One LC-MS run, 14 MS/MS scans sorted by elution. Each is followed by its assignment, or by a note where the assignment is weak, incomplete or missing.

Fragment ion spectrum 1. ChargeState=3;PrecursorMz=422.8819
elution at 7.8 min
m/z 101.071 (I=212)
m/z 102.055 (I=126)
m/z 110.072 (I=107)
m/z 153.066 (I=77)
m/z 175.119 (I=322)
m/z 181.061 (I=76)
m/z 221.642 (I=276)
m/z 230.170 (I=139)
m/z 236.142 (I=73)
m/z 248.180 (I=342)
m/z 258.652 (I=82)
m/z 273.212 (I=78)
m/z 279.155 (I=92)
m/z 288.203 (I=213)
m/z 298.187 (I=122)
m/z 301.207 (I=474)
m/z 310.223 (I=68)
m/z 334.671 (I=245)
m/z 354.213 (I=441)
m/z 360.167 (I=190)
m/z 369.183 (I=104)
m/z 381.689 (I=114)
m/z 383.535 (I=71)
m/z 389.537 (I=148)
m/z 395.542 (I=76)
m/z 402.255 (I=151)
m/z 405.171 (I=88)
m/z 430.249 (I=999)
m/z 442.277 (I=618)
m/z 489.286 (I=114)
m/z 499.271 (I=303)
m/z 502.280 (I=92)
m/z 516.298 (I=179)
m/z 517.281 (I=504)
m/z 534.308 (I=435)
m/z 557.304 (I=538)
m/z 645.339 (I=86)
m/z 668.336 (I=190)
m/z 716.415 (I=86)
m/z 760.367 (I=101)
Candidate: (tmt)-AESQDAM(ox)LR as its M+1 isotope, probability 90%
Matched intensity: 57% | Source protein: Phage shock protein PspA (pspA, A0ABX6NHK4) | Observed mass: 1265.624 Da (M+1 peak)
What each peak is: 175.119 (y_1 +R); 288.203 (y_2 +L); 301.207 (b_1 +(tmt)-A); 430.249 (b_2 +E); 517.281 (b_3 +S); 645.339 (b_4 +Q); 760.367 (b_5 +D); 442.277 (y_4-CH4SO); 557.304 (y_5-CH4SO); 499.271 (b_3-H2O); 273.212 (a_1); 402.255 (a_2); 489.286 (a_3); 101.071 (Q immonium); 102.055 (E immonium); 230.170 (tag ion)

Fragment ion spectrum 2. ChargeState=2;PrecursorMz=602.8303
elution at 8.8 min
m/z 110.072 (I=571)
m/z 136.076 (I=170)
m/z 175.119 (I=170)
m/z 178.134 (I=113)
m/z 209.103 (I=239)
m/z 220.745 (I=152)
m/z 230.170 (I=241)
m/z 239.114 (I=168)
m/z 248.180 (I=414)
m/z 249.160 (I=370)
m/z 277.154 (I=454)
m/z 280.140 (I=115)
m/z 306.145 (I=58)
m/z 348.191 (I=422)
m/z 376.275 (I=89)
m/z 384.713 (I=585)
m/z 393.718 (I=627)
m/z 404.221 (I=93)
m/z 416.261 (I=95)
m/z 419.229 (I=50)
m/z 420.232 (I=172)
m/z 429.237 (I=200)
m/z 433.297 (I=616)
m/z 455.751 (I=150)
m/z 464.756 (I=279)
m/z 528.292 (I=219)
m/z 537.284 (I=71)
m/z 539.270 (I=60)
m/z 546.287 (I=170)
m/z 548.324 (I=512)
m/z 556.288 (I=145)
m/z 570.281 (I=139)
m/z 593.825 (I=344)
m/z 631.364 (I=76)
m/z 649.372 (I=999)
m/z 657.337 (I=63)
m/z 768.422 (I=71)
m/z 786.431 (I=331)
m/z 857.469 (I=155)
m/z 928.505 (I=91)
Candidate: LYAAHTDGK(tmt), probability 99%
Matched intensity: 88% | Source protein: Hemerythrin (DQK91_08710, A0A6P1ZJ82) | Observed mass: 1203.646 Da
What each peak is: 376.275 (y_1 +K(tmt)); 433.297 (y_2 +G); 548.324 (y_3 +D); 649.372 (y_4 +T); 786.431 (y_5 +H); 393.718 (y_5^2); 857.469 (y_6 +A); 429.237 (y_6^2); 928.505 (y_7 +A); 464.756 (y_7^2); 546.287 (y_8^2 +Y); 277.154 (b_2 +LY); 348.191 (b_3 +A); 419.229 (b_4 +A); 556.288 (b_5 +H); 657.337 (b_6 +T); 631.364 (y_4-H2O); 768.422 (y_5-H2O); 384.713 (y_5-H2O^2); 420.232 (y_6-H2O^2); 455.751 (y_7-H2O^2); 537.284 (y_8-H2O^2); 249.160 (a_2); 528.292 (a_5); 593.825 (prec-H2O^2); 209.103 (int AH); 239.114 (int HT); 280.140 (int AAH); 306.145 (int YAA); 110.072 (H immonium); 136.076 (Y immonium); 230.170 (tag ion)

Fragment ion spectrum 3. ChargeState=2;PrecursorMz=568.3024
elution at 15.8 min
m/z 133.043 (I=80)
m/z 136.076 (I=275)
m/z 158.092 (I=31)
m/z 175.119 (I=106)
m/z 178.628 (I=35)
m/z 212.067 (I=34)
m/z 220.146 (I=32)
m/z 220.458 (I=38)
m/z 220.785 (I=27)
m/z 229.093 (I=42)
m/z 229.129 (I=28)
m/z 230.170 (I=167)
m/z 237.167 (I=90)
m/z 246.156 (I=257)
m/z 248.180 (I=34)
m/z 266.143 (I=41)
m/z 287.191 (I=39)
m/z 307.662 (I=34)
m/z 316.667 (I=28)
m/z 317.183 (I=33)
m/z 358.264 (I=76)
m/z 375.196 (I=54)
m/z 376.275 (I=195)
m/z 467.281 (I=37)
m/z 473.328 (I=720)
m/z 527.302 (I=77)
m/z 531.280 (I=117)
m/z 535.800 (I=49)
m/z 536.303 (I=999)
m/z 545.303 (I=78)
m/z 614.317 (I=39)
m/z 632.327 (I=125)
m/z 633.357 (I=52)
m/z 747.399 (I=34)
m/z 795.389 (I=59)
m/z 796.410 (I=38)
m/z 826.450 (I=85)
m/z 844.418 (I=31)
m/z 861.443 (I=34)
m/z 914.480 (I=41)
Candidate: (tmt)-M(ox)VDVAEAR, probability 75%
Observed mass: 1134.590 Da
What each peak is: 175.119 (y_1 +R); 246.156 (y_2 +A); 375.196 (y_3 +E); 545.303 (y_5 +VA); 158.092 (y_1-NH3); 229.129 (y_2-NH3); 527.302 (y_5-H2O); 826.450 (b_6-CH4SO); 536.303 (prec-CH4SO^2); 230.170 (tag ion)

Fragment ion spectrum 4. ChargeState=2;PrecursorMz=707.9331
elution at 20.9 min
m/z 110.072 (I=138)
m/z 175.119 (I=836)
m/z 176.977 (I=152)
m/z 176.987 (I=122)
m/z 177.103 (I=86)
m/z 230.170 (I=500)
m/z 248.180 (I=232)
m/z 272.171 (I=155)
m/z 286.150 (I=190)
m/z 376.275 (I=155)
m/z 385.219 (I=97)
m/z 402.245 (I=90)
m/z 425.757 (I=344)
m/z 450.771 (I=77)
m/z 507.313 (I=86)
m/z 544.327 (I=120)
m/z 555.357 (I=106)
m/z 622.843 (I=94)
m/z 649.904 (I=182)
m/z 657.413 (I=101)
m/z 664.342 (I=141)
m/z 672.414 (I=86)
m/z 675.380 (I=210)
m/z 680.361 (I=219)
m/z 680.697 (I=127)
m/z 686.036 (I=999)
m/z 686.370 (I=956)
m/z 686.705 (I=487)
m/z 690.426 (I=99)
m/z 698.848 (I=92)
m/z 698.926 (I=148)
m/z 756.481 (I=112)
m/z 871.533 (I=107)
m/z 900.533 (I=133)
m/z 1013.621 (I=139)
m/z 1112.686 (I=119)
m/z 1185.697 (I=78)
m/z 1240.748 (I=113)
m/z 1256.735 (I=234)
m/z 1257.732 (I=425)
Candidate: (tmt)-KGEIVSGIVQR, probability 80%; alternatively K(tmt)GEIVSGIVQR, probability 5%
Source protein: Transcription termination/antitermination protein NusA (nusA, A0A6P1ZGN3) | Observed mass: 1413.852 Da
What each peak is (top candidate): 175.119 (y_1 +R); 402.245 (y_3 +VQ); 871.533 (y_8); 544.327 (b_3 +(tmt)-KGE); 657.413 (b_4 +I); 756.481 (b_5 +V); 900.533 (b_7 +SG); 450.771 (b_7^2); 1013.621 (b_8 +I); 507.313 (b_8^2); 1112.686 (b_9 +V); 1240.748 (b_10 +Q); 286.150 (y_2-NH3); 385.219 (y_3-NH3); 698.926 (prec-H2O^2); 230.170 (tag ion)

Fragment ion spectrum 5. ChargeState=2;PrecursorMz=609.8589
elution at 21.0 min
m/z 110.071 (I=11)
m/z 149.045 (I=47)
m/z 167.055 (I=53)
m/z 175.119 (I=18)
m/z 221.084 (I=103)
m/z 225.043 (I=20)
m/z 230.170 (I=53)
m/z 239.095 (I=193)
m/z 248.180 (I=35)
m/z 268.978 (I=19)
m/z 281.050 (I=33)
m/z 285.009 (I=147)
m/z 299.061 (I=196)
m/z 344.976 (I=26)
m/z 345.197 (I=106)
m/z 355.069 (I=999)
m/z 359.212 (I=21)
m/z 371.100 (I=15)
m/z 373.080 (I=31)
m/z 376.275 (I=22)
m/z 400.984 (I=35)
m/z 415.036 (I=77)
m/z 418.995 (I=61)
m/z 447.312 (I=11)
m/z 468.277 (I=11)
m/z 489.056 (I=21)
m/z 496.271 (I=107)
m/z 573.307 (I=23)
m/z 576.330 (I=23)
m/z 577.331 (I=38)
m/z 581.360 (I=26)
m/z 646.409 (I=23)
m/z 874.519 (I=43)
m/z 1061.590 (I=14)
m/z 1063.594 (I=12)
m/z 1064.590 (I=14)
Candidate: (tmt)-N(deam)LDGAAAK(tmt), probability 60%
Observed mass: 1217.703 Da
What each peak is: 376.275 (y_1 +K(tmt)); 447.312 (y_2 +A); 646.409 (y_5 +GAA); 874.519 (y_7 +LD); 345.197 (b_1 +(tmt)-N(deam)); 573.307 (b_3 +LD); 230.170 (tag ion)

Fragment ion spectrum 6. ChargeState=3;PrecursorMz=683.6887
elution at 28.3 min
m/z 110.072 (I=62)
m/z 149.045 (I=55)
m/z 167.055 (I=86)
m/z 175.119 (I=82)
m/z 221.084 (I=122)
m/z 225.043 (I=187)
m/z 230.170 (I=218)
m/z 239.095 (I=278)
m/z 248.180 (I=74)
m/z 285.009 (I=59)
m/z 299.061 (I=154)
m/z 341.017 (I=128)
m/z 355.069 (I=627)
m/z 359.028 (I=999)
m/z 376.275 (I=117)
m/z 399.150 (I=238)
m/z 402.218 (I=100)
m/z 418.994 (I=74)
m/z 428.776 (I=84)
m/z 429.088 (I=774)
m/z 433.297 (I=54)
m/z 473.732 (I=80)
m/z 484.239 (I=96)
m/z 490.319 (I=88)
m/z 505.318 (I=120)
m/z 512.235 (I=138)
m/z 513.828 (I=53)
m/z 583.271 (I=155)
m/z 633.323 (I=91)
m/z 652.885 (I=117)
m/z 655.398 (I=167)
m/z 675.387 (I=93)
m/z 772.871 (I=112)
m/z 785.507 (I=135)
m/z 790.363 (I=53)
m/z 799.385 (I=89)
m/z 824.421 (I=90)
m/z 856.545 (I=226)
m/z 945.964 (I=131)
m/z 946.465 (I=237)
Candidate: (tmt)-GDGW(ox)ERPILC(cam)DEK(tmt), probability 40%
Observed mass: 2048.044 Da
What each peak is: 376.275 (y_1 +K(tmt)); 505.318 (y_2 +E); 824.421 (y_11^2); 402.218 (b_2 +(tmt)-GD); 790.363 (b_5 +GW(ox)E); 946.465 (b_6 +R); 473.732 (b_6^2); 772.871 (b_11^2); 230.170 (tag ion)

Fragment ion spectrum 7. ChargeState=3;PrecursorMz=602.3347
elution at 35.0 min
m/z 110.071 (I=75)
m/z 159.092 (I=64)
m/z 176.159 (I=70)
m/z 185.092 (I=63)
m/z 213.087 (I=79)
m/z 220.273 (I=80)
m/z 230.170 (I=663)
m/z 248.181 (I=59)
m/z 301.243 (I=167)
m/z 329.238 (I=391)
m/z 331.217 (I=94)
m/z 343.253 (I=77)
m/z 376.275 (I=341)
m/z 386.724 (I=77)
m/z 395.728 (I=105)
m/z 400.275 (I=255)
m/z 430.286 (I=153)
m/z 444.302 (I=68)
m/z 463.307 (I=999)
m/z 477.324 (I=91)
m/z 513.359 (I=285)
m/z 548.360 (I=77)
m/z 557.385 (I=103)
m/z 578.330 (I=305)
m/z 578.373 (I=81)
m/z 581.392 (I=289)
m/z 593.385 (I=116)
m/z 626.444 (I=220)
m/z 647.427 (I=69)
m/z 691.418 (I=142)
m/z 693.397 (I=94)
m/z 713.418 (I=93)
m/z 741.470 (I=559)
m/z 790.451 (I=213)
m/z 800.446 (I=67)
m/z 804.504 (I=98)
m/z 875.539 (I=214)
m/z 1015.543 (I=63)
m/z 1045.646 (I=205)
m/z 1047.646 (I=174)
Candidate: (tmt)-ISPWSTNPDTTK(tmt), probability 99%
Matched intensity: 29% | Source protein: ABC transporter substrate-binding protein (DQK91_13695, A0A6P1ZF97) | Observed mass: 1803.982 Da | Cleavage: one end was not made by the enzyme
What each peak is: 376.275 (y_1 +K(tmt)); 477.324 (y_2 +T); 578.373 (y_3 +T); 693.397 (y_4 +D); 790.451 (y_5 +P); 395.728 (y_5^2); 343.253 (b_1 +(tmt)-I); 430.286 (b_2 +S); 713.418 (b_4 +PW); 800.446 (b_5 +S); 1015.543 (b_7 +TN); 386.724 (y_5-H2O^2); 159.092 (W immonium); 230.170 (tag ion)

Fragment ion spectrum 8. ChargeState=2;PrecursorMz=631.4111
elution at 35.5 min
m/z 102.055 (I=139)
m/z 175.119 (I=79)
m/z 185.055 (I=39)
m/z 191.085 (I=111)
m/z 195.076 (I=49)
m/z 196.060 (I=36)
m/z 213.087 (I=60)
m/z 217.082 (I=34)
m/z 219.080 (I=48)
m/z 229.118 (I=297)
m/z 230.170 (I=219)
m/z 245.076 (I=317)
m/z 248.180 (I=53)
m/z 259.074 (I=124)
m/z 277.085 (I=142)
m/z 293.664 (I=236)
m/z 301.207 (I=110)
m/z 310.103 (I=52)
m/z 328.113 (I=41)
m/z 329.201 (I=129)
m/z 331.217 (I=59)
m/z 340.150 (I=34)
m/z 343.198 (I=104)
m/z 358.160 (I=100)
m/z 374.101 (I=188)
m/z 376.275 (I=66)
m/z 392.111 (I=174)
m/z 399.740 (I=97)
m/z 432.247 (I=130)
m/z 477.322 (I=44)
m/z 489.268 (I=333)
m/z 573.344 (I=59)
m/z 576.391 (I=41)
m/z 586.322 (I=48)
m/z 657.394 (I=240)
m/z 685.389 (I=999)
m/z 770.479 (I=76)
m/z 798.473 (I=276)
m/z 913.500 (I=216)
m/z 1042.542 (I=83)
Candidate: (tmt)-TLEIVTK(tmt), probability 60%
Observed mass: 1260.808 Da
What each peak is: 376.275 (y_1 +K(tmt)); 477.322 (y_2 +T); 576.391 (y_3 +V); 331.217 (b_1 +(tmt)-T); 573.344 (b_3 +LE); 102.055 (E immonium); 230.170 (tag ion)

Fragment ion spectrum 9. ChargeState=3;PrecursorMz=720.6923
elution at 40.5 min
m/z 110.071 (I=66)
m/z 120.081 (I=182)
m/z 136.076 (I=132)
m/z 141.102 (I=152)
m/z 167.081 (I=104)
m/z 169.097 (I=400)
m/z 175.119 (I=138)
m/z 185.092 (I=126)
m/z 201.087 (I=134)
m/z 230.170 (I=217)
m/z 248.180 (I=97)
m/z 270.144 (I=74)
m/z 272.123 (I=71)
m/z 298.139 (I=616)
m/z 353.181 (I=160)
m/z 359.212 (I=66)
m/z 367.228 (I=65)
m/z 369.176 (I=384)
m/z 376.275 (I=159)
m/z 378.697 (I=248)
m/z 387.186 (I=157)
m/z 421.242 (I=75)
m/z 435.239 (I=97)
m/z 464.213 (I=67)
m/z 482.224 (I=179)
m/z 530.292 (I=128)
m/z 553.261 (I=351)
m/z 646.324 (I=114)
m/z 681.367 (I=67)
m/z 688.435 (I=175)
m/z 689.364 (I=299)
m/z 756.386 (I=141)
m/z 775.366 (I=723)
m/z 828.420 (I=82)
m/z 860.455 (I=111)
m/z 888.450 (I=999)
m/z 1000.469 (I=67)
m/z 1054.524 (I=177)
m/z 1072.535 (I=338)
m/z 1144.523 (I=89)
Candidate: (tmt)-HYPEIFGSGDS(-h2o)DGLLADR, probability 15%; alternatively (tmt)-HYPEIFGSGDSDGLLAD(-h2o)R, probability 10%; alternatively (tmt)-HYPEIFGSGDSD(-h2o)GLLADR, probability 10%
Observed mass: 2159.055 Da
What each peak is (top candidate): 175.119 (y_1 +R); 828.420 (y_8); 1000.469 (y_10 +GD); 1144.523 (y_12 +GS); 367.228 (b_1 +(tmt)-H); 530.292 (b_2 +Y); 756.386 (b_4 +PE); 378.697 (b_4^2); 435.239 (b_5^2 +I); 110.071 (H immonium); 120.081 (F immonium); 136.076 (Y immonium); 230.170 (tag ion)

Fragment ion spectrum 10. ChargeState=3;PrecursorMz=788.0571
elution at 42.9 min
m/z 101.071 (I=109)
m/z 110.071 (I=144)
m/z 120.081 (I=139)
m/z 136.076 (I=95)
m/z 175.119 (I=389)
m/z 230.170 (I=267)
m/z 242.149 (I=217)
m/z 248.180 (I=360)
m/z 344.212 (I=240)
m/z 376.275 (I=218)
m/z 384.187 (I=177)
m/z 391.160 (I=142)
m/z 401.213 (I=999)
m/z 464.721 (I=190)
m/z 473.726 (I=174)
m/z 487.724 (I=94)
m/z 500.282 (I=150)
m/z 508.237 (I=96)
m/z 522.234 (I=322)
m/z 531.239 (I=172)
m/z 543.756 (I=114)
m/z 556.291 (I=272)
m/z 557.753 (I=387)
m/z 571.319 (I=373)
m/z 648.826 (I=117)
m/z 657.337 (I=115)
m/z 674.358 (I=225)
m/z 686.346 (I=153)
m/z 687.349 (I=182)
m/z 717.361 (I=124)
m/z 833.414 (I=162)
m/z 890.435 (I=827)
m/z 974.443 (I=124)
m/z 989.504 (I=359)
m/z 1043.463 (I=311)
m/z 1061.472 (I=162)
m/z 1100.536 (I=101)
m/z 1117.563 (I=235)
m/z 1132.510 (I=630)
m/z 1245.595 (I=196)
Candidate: (tmt)-NPDTD(-h2o)GYSAIQVGFDAVPER, probability 80%; alternatively (tmt)-NPDT(-h2o)DGYSAIQVGFDAVPER, probability 5%
Source protein: Large ribosomal subunit protein uL3 (rplC, A0A6P1ZDV1) | Observed mass: 2361.149 Da
What each peak is (top candidate): 175.119 (y_1 +R); 401.213 (y_3 +PE); 500.282 (y_4 +V); 571.319 (y_5 +A); 686.346 (y_6 +D); 833.414 (y_7 +F); 890.435 (y_8 +G); 989.504 (y_9 +V); 1117.563 (y_10 +Q); 344.212 (b_1 +(tmt)-N); 556.291 (b_3 +PD); 657.337 (b_4 +T); 974.443 (b_7 +D(-h2o)GY); 1061.472 (b_8 +S); 1132.510 (b_9 +A); 1245.595 (b_10 +I); 384.187 (y_3-NH3); 1100.536 (y_10-NH3); 1043.463 (b_8-H2O); 242.149 (int IQ); 391.160 (int GFDA); 101.071 (Q immonium); 120.081 (F immonium); 136.076 (Y immonium); 230.170 (tag ion)

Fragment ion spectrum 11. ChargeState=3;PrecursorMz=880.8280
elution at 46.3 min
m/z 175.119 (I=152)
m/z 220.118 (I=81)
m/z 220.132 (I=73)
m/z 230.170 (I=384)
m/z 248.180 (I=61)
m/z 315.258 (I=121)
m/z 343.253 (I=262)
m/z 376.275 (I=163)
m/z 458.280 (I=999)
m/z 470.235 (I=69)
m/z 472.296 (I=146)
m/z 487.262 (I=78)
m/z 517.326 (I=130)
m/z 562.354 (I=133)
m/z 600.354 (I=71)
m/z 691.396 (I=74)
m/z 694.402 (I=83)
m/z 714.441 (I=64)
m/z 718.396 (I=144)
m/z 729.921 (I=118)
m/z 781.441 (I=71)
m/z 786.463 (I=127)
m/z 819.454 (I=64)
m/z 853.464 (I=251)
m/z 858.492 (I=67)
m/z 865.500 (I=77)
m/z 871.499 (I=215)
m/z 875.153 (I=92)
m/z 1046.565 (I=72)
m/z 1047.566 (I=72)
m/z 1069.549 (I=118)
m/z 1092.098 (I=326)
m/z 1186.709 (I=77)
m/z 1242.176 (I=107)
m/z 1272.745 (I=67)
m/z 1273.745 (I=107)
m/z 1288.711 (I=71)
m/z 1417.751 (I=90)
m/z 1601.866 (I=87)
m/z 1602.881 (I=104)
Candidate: (tmt)-LN(deam)AFK(tmt)PQEAISYQEWK(tmt), probability 99%
Matched intensity: 58% | Source protein: Sulfide/dihydroorotate dehydrogenase-like FAD/NAD-binding protein (DQK91_19930, A0A6P1ZEJ7) | Observed mass: 2639.462 Da
What each peak is: 376.275 (y_1 +K(tmt)); 562.354 (y_2 +W); 691.396 (y_3 +E); 819.454 (y_4 +Q); 1069.549 (y_6 +SY); 1092.098 (y_14^2); 343.253 (b_1 +(tmt)-L); 458.280 (b_2 +N(deam)); 517.326 (b_5^2 +AFK(tmt)); 694.402 (b_8^2 +PQE); 729.921 (b_9^2 +A); 786.463 (b_10^2 +I); 1047.566 (y_13-H2O^2); 315.258 (a_1); 875.153 (prec-NH3^3); 230.170 (tag ion)

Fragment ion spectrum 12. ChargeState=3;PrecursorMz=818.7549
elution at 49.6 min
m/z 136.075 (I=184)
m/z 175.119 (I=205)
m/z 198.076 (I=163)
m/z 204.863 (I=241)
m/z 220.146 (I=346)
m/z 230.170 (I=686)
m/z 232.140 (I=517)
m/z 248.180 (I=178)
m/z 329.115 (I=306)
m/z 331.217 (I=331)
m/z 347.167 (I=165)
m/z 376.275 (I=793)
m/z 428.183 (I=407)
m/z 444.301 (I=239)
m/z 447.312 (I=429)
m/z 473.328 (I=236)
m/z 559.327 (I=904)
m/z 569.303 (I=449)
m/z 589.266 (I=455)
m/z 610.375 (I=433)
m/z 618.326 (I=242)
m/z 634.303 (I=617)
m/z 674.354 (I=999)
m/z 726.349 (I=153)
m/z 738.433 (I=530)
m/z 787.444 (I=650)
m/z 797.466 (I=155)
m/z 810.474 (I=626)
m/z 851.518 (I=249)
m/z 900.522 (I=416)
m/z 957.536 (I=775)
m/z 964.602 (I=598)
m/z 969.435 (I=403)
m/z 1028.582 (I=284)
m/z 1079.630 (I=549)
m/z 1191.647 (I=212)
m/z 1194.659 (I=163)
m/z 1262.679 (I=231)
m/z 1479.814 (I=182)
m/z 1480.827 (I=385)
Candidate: (tmt)-DEDPPADIQGMVPVSITIN(deam)GR, probability 90%
Matched intensity: 20% | Observed mass: 2453.243 Da
What each peak is: 175.119 (y_1 +R); 232.140 (y_2 +G); 347.167 (y_3 +N(deam)); 957.536 (y_9); 589.266 (b_3 +(tmt)-DED); 969.435 (b_7); 230.170 (tag ion)

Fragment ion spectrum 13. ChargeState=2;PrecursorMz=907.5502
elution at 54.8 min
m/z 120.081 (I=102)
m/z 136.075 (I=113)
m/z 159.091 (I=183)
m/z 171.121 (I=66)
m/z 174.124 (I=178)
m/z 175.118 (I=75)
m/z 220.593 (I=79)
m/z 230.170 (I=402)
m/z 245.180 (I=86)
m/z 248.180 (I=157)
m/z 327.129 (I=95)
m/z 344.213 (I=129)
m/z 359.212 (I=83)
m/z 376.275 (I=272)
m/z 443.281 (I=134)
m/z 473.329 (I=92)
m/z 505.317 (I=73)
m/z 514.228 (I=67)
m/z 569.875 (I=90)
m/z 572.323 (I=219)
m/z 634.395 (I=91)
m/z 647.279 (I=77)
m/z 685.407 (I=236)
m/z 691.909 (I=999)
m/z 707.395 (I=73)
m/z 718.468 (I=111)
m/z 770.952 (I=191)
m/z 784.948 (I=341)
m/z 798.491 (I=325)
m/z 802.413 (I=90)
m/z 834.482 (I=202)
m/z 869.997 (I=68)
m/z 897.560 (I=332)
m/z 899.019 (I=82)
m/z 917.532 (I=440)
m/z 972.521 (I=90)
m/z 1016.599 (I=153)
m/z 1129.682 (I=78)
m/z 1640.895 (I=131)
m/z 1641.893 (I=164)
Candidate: (tmt)-NVELIVPIAMEK(tmt), probability 99%
Matched intensity: 41% | Observed mass: 1813.086 Da | Cleavage: one end was not made by the enzyme
What each peak is: 376.275 (y_1 +K(tmt)); 505.317 (y_2 +E); 707.395 (y_4 +AM); 917.532 (y_6 +PI); 1016.599 (y_7 +V); 1129.682 (y_8 +I); 344.213 (b_1 +(tmt)-N); 443.281 (b_2 +V); 572.323 (b_3 +E); 685.407 (b_4 +L); 798.491 (b_5 +I); 897.560 (b_6 +V); 230.170 (tag ion)

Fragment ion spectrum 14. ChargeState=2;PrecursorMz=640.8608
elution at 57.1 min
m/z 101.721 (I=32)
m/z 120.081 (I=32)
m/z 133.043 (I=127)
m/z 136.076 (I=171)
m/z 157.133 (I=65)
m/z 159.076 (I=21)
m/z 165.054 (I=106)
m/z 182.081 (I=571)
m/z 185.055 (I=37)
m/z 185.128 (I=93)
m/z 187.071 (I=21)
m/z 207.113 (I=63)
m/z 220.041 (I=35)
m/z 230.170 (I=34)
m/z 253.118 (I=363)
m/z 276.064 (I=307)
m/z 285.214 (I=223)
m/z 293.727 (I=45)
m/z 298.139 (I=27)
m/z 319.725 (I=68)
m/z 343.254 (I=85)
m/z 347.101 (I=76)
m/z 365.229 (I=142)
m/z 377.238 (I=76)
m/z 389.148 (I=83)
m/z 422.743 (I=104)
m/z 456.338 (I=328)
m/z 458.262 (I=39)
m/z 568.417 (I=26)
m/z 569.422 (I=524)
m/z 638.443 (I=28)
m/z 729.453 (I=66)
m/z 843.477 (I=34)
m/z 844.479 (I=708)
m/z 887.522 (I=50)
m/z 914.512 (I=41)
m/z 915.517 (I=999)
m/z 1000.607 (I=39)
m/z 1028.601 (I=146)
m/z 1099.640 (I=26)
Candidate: (tmt)-LLLC(cam)DALAY, probability 99%
Matched intensity: 81% | Source protein: Probable cytosol aminopeptidase (pepA, A0ABX6NJZ2) | Observed mass: 1279.707 Da | Cleavage: one end was not made by the enzyme
What each peak is: 182.081 (y_1 +Y); 253.118 (y_2 +A); 343.254 (b_1 +(tmt)-L); 456.338 (b_2 +L); 569.422 (b_3 +L); 729.453 (b_4 +C(cam)); 844.479 (b_5 +D); 915.517 (b_6 +A); 1028.601 (b_7 +L); 1099.640 (b_8 +A); 887.522 (a_6); 1000.607 (a_7); 157.133 (int AL-CO); 159.076 (int DA-CO); 185.128 (int AL); 187.071 (int DA); 276.064 (int C(cam)D); 347.101 (int C(cam)DA); 389.148 (int LC(cam)D); 133.043 (C(cam) immonium); 136.076 (Y immonium); 230.170 (tag ion)

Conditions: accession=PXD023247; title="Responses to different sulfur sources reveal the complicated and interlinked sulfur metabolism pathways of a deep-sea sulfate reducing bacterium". The biological material was derived from Oceanidesulfovibrio marinus. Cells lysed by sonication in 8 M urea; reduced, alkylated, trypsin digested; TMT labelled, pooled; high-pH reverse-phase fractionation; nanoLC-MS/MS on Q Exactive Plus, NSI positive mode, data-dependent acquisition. Recorded for this sample: run type: fraction series; strain: CS1; material: cells. For digestion, trypsin was used. Spectra were acquired by HCD fragmentation; the instrument was Q Exactive Plus.